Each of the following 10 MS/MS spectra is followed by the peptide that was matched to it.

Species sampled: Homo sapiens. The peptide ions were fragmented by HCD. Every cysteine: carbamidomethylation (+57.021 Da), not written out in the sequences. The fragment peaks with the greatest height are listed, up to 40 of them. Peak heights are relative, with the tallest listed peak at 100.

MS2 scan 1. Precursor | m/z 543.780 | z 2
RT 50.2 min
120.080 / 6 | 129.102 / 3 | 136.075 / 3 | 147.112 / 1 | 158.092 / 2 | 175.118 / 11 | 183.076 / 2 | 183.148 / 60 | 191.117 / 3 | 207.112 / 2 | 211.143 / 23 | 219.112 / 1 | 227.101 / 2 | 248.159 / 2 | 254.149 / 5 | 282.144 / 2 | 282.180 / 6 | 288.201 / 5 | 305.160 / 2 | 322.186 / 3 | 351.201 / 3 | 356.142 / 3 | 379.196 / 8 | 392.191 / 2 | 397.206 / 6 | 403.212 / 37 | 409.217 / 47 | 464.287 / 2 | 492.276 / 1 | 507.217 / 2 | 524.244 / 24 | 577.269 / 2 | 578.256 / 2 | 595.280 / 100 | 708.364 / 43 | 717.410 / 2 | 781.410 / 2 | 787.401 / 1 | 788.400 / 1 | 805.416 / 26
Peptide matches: {"[-17.0265]-QAVPLADSFR": "99%"}
PTMs: cyclisation to pyroglutamate on the N-terminus; From protein: DNA repair nuclease/redox regulator APEX1 (APEX1, P27695); Species: Homo sapiens; Residues the ladder does not order: Q1-A2
Fragment annotation:
- y1, 175.118
- y2, 322.186
- y3, 409.217
- y4, 524.244
- y5, 595.280
- y6, 708.364
- y7, 805.416
- y7²⁺, 403.212
- b2, 183.076
- b3, 282.144
- b4, 379.196
- b5, 492.276
- y1-NH3, 158.092
- y2-NH3, 305.160
- y3-NH3, 392.191
- y4-NH3, 507.217
- y5-H2O, 577.269
- y5-NH3, 578.256
- y7-H2O, 787.401
- a3, 254.149
- a4, 351.201
- a5, 464.287
- internal PL-CO, 183.148
- internal PL, 211.143
- internal PLA, 282.180
- internal PLAD, 397.206
- imm F, 120.080

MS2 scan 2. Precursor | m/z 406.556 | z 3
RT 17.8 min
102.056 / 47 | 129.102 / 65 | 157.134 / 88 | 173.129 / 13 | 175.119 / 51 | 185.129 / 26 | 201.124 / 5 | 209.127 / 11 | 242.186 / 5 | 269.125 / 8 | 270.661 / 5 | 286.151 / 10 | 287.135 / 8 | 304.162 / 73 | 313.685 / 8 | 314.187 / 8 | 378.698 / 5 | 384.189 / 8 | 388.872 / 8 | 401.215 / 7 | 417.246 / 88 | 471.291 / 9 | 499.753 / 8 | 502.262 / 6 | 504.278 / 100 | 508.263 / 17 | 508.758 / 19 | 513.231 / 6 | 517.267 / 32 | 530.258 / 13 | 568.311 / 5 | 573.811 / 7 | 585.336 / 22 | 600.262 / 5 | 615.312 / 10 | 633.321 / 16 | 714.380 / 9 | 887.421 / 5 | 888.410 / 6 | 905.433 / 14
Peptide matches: {"ALKGTNESLER": "99%"}
PTMs: none; From protein: Vimentin (VIM, P08670); Species: Homo sapiens; Residues the ladder does not order: G4-T5
Fragment annotation:
- y1, 175.119
- y2, 304.162
- y3, 417.246
- y3²⁺, 209.127
- y4, 504.278
- y5, 633.321
- y8, 905.433
- y9²⁺, 517.267
- y10²⁺, 573.811
- b2, 185.129
- b5, 471.291
- b6, 585.336
- b7, 714.380
- y2-H2O, 286.151
- y2-NH3, 287.135
- y5-H2O, 615.312
- y8-H2O, 887.421
- y8-NH3, 888.410
- y9-H2O²⁺, 508.263
- y9-NH3²⁺, 508.758
- b6-NH3, 568.311
- a2, 157.134
- internal SL-CO, 173.129
- internal SL, 201.124
- internal LK, 242.186
- internal KGTN, 401.215
- imm E, 102.056

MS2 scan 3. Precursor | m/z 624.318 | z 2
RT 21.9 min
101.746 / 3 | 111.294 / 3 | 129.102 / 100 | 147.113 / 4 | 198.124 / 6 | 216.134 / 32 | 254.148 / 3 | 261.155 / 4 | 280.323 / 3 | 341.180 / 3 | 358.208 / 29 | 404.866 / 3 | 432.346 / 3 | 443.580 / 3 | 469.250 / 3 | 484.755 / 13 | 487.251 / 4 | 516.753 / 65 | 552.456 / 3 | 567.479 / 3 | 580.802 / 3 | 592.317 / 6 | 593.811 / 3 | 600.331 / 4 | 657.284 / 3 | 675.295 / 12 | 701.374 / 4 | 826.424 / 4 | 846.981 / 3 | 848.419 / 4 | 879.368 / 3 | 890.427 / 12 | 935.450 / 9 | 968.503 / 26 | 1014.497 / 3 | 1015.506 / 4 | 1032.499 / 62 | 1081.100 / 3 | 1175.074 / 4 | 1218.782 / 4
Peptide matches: {"SKPSM[+15.9949]TLEPNK": "99%"}
PTMs: oxidation on M5; From protein: CD276 antigen (CD276, Q5ZPR3); Species: Homo sapiens; Residues the ladder does not order: none
Fragment annotation:
- y1, 147.113
- y2, 261.155
- y3, 358.208
- y4, 487.251
- y5, 600.331
- y6, 701.374
- y7, 848.419
- y8, 935.450
- y9, 1032.499
- y9²⁺, 516.753
- y10²⁺, 580.802
- b2, 216.134
- b8, 890.427
- y1-H2O, 129.102
- y3-NH3, 341.180
- y9-CH4SO, 968.503
- y9-H2O, 1014.497
- y9-CH4SO²⁺, 484.755
- b2-H2O, 198.124
- b8-CH4SO, 826.424
- precursor-CH4SO²⁺, 592.317
- y9-H2O isotope, 1015.506

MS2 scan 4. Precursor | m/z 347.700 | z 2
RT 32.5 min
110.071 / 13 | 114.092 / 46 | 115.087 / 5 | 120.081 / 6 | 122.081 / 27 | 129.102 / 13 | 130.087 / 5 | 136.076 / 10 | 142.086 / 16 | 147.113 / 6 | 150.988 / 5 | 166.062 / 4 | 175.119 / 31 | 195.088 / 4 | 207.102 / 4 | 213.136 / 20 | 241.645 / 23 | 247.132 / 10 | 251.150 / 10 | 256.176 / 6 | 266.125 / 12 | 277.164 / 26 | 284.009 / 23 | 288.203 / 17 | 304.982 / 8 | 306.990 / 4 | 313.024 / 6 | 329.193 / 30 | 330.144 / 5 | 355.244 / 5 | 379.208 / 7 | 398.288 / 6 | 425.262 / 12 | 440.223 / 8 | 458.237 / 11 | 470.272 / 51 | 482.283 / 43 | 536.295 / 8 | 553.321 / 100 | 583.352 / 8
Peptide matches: {"[+42.0106]-VAGHLR": "90%"}
PTMs: acetylation on the N-terminus; Residues the ladder does not order: none
Fragment annotation:
- y1, 175.119
- y2, 288.203
- y3, 425.262
- y4, 482.283
- y4²⁺, 241.645
- y5, 553.321
- y5²⁺, 277.164
- b1, 142.086
- y5-NH3, 536.295
- a1, 114.092
- internal GH, 195.088
- internal HL, 251.150
- internal AGH, 266.125
- internal AGHL, 379.208
- imm H, 110.071

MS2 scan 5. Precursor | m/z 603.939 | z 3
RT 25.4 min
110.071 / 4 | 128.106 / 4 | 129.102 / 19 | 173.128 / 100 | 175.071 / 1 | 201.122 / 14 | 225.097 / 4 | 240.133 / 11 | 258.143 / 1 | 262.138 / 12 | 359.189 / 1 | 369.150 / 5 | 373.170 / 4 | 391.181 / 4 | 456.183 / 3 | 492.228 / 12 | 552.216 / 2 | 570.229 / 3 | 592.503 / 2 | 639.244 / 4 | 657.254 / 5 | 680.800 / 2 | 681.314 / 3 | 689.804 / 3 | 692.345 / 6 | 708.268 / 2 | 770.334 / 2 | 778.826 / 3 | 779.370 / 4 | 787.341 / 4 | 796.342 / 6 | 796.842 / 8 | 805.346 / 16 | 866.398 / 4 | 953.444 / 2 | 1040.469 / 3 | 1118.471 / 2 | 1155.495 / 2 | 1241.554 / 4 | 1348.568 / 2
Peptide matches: {"SLGSSHSNSSSSSLTEKD": "99%"}
PTMs: none; From protein: Protein FAM76B (FAM76B, Q5HYJ3); Species: Homo sapiens; Residues the ladder does not order: S1-L2, S7-N8, S13-L14, K17-D18
Fragment annotation:
- y2, 262.138
- y3, 391.181
- y4, 492.228
- y6, 692.345
- y7, 779.370
- y8, 866.398
- y9, 953.444
- y10, 1040.469
- y12, 1241.554
- y13²⁺, 689.804
- y16²⁺, 805.346
- b2, 201.122
- b3, 258.143
- b8, 770.334
- b12, 1118.471
- y3-H2O, 373.170
- y13-H2O²⁺, 680.800
- y16-H2O²⁺, 796.342
- b3-H2O, 240.133
- a2, 173.128
- internal SS, 175.071
- internal SH, 225.097
- internal TEK, 359.189
- internal GSSH, 369.150
- imm H, 110.071
- y16-H2O²⁺ isotope, 796.842

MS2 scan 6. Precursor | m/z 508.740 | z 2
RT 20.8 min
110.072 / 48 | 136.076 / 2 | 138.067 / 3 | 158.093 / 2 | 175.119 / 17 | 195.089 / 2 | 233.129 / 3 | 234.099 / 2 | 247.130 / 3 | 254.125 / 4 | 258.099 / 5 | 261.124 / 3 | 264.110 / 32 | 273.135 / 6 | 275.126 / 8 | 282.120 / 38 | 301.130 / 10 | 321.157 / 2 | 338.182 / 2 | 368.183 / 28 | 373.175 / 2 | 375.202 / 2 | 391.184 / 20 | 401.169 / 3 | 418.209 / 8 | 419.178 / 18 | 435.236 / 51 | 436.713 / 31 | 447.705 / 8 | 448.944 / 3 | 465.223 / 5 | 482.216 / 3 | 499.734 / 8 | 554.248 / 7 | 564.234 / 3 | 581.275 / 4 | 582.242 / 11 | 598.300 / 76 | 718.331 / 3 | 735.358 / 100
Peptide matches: {"SGHHYPYR": "99%"}
PTMs: none; From protein: V-set and immunoglobulin domain-containing protein 8 (VSIG8, P0DPA2); Species: Homo sapiens; Residues the ladder does not order: none
Fragment annotation:
- y1, 175.119
- y2, 338.182
- y3, 435.236
- y4, 598.300
- y5, 735.358
- y5²⁺, 368.183
- y6²⁺, 436.713
- y7²⁺, 465.223
- b3, 282.120
- b4, 419.178
- b5, 582.242
- y1-NH3, 158.093
- y2-NH3, 321.157
- y3-NH3, 418.209
- y4-NH3, 581.275
- y5-NH3, 718.331
- b3-H2O, 264.110
- b4-H2O, 401.169
- b5-H2O, 564.234
- a3, 254.125
- a4, 391.184
- a5, 554.248
- precursor-H2O²⁺, 499.734
- internal GH, 195.089
- internal YP-CO, 233.129
- internal HH-CO, 247.130
- internal YP, 261.124
- internal HY-CO, 273.135
- internal HH, 275.126
- internal HY, 301.130
- imm H, 110.072
- imm Y, 136.076

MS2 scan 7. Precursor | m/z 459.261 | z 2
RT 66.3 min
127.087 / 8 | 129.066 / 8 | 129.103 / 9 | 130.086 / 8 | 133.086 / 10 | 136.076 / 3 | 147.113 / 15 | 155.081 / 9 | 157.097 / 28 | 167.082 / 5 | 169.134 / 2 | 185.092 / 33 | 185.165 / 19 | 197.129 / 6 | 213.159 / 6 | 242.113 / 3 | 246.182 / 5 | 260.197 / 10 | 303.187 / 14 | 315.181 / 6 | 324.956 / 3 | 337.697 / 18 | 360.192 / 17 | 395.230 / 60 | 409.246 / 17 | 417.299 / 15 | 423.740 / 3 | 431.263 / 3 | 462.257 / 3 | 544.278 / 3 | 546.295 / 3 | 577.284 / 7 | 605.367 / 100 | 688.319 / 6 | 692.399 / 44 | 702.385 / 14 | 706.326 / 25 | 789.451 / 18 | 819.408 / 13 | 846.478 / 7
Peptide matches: {"AGPSPVYVK": "99%"}
PTMs: none; Residues the ladder does not order: P5-V6
Fragment annotation:
- y1, 147.113
- y2, 246.182
- y3, 409.246
- y5, 605.367
- y5²⁺, 303.187
- y6, 692.399
- y7, 789.451
- y7²⁺, 395.230
- y8, 846.478
- y8²⁺, 423.740
- b2, 129.066
- y1-H2O, 129.103
- y1-NH3, 130.086
- y6-H2O²⁺, 337.697
- internal GP-CO, 127.087
- internal GP, 155.081
- internal PS-CO, 157.097
- internal PS-H2O, 167.082
- internal PV-CO, 169.134
- internal PS, 185.092
- internal PV, 197.129
- internal GPS, 242.113
- internal PVY, 360.192
- internal PSPVY, 544.278
- imm Y, 136.076

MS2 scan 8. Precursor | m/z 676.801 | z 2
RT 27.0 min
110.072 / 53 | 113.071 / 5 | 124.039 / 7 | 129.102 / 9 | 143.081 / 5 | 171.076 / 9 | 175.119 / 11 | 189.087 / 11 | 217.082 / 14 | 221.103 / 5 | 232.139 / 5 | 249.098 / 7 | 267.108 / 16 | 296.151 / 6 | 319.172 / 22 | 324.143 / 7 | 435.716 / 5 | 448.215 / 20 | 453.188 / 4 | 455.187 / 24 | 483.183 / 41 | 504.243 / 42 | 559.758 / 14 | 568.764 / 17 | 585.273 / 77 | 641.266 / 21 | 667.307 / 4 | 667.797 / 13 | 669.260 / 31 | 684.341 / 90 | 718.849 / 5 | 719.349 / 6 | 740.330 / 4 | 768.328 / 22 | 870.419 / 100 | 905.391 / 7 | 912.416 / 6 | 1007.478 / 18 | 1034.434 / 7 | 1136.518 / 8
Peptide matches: {"SEEHWVHESGR": "99%"}
PTMs: none; From protein: Basement membrane-specific heparan sulfate proteoglycan core protein (HSPG2, P98160); Species: Homo sapiens; Residues the ladder does not order: S1-E2
Fragment annotation:
- y1, 175.119
- y2, 232.139
- y3, 319.172
- y4, 448.215
- y5, 585.273
- y6, 684.341
- y7, 870.419
- y7²⁺, 435.716
- y8, 1007.478
- y8²⁺, 504.243
- y9, 1136.518
- y9²⁺, 568.764
- b2, 217.082
- b4, 483.183
- b5, 669.260
- b6, 768.328
- b7, 905.391
- b8, 1034.434
- y6-NH3, 667.307
- y9-H2O²⁺, 559.758
- a2, 189.087
- a4, 455.187
- a5, 641.266
- a6, 740.330
- precursor-H2O²⁺, 667.797
- internal EH-H2O, 249.098
- internal EH, 267.108
- internal HW-CO, 296.151
- internal HW, 324.143
- internal EHW, 453.188
- imm H, 110.072

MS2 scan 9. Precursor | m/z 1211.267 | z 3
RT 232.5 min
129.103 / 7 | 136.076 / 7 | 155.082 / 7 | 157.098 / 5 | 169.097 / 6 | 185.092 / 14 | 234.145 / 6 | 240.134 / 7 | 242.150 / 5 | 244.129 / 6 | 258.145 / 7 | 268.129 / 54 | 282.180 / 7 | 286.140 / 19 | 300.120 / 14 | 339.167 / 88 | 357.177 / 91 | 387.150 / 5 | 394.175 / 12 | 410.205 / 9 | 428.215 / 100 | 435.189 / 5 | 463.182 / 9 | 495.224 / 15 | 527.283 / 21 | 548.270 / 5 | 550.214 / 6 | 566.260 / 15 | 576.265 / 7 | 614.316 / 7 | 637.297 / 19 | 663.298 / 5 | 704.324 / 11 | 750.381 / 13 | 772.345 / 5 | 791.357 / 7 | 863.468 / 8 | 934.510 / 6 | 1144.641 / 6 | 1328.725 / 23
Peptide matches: {"[+42.0106]-AATAAVSPSDYLQPAASTTQDSQPSPLALLAATCSK": "90%"}
PTMs: acetylation on the N-terminus; From protein: Transcription factor Sp2 (SP2, Q02086); Species: Homo sapiens; Residues the ladder does not order: A1-A2, P8-Q23, P24-S25, P26-L27, S35-K36
Fragment annotation:
- y2, 234.145
- y3, 394.175
- y4, 495.224
- y5, 566.260
- y6, 637.297
- y7, 750.381
- y8, 863.468
- y9, 934.510
- y11, 1144.641
- y13, 1328.725
- b2, 185.092
- b3, 286.140
- b4, 357.177
- b5, 428.215
- b6, 527.283
- b7, 614.316
- y1-H2O, 129.103
- b3-H2O, 268.129
- b4-H2O, 339.167
- b5-H2O, 410.205
- a2, 157.098
- a3, 258.145
- internal PA, 169.097
- internal PAA, 240.134
- internal LQ, 242.150
- internal ATA, 244.129
- internal PLA, 282.180
- internal PSD, 300.120
- internal SPSD, 387.150
- internal PSDY, 463.182
- internal PSDYL, 576.265
- internal PSDYLQ, 704.324
- imm Y, 136.076

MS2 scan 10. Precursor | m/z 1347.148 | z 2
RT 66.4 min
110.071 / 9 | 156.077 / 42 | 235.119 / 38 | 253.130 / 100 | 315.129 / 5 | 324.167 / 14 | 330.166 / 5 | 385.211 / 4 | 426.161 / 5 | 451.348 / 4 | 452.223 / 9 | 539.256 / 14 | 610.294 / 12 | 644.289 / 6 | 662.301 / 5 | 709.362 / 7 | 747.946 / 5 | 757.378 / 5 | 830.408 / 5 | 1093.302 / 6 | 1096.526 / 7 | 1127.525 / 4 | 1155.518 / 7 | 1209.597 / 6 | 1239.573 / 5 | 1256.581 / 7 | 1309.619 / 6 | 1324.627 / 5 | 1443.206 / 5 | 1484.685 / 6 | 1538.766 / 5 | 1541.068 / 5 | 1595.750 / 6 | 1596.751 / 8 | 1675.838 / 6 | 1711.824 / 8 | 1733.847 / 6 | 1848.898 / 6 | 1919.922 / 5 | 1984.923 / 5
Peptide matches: {"IESSSASLAN[+0.9840]GHTLDLNCLVASQAPH": "99%"}
PTMs: deamidation on N10; From protein: Basement membrane-specific heparan sulfate proteoglycan core protein (HSPG2, P98160); Species: Homo sapiens; Residues the ladder does not order: I1-S3, S4-S7, L8-G11, C18-L19
Fragment annotation:
- y1, 156.077
- y2, 253.130
- y3, 324.167
- y4, 452.223
- y5, 539.256
- y6, 610.294
- y7, 709.362
- y10, 1096.526
- y11, 1209.597
- y12, 1324.627
- y14, 1538.766
- y15, 1675.838
- b3, 330.166
- b7, 662.301
- b12, 1155.518
- b13, 1256.581
- b15, 1484.685
- b17, 1711.824
- b19, 1984.923
- y2-H2O, 235.119
- b7-H2O, 644.289
- b8-H2O, 757.378
- a12, 1127.525
- imm H, 110.071